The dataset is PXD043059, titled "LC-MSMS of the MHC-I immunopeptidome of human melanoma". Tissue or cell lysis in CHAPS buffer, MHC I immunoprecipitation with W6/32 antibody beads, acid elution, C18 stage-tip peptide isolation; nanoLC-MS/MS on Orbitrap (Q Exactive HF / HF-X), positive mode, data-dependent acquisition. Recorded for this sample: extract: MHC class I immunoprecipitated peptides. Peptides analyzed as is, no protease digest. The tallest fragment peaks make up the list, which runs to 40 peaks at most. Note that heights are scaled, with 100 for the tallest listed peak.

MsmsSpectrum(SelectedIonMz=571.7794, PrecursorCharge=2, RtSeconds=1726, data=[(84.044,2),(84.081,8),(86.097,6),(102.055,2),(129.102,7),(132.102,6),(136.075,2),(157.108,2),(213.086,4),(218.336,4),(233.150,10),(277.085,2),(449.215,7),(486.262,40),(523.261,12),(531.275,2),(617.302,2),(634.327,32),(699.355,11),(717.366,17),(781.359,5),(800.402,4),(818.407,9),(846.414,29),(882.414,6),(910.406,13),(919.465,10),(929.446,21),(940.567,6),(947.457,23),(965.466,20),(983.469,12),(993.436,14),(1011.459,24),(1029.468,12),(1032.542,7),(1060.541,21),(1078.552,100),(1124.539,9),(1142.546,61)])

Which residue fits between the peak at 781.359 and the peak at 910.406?
With a residue mass of 129.043, glutamate (E) matches the gap of 129.047.

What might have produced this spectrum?
1. RYEGKM(+15.99)ETL | 99%

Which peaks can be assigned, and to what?
1142.546 = prec, 634.327 = b5, 846.414 = b7-CH4SO, 1011.459 = b8, 947.457 = b8-CH4SO, 717.366 = b6-CH4SO, 993.436 = b8-H2O, 910.406 = b7, 233.150 = y2, 84.081 = immonium K-NH3, 449.215 = b3, 86.097 = immonium L/I, 132.102 = y1, 882.414 = a7, 781.359 = b6, 84.044 = immonium E-H2O, 136.075 = immonium Y, 617.302 = b5-NH3, 102.055 = immonium E

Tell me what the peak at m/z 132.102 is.
Ion: y1. m/z: 132.102. Corresponds to the last residue (L), charge 1+.

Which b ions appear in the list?
b3, b5, b6, b7 and b8.

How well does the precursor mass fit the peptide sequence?
The calculated m/z comes out at 571.7792, for an error of +0.4 ppm.

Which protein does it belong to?
E3 ubiquitin-protein ligase CBL (CBL, P22681), residues 101 to 109.